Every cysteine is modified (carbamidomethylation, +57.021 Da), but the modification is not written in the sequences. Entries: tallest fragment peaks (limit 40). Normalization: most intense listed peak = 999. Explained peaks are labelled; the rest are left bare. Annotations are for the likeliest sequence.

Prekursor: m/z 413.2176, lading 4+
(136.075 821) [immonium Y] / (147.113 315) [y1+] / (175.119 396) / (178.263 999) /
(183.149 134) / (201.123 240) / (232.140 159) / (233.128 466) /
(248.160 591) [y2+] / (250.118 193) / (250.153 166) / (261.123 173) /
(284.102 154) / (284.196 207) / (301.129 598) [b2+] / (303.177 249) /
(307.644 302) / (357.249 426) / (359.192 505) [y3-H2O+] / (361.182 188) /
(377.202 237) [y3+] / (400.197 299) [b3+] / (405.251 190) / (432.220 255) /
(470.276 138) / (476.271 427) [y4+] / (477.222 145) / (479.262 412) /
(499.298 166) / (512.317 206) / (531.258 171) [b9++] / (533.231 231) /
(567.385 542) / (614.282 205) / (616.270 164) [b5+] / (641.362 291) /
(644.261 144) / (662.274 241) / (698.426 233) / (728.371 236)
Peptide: YHVSEKPYGIVETK
Confidence: firm
Next best: none found
Modified residues: none; Elemental formula: C76H116N18O23; Mass error: -2.9 ppm; Matched intensity: 34%; Bonds covered: 8 of 13; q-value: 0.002; Neutral mass: 1648.841 Da; Stretches of unproven order: Y1-H2, S4-E5, K6-G9
Likely co-fragmented peptide: HIDLVEGDEGR (3+), giving y1+ at 175.119, y2+ at 232.140, y3+ at 361.182, b4+ at 479.262, y5+ at 533.231, y6+ at 662.274

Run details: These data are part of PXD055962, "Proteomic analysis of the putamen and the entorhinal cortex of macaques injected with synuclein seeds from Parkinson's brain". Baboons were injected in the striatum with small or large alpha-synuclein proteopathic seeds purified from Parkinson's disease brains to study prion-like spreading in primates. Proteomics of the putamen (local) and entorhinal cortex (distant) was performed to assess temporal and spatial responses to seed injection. Cleavage enzyme: trypsin. The instrument in this experiment was Orbitrap Fusion Lumos; ions were fragmented by HCD.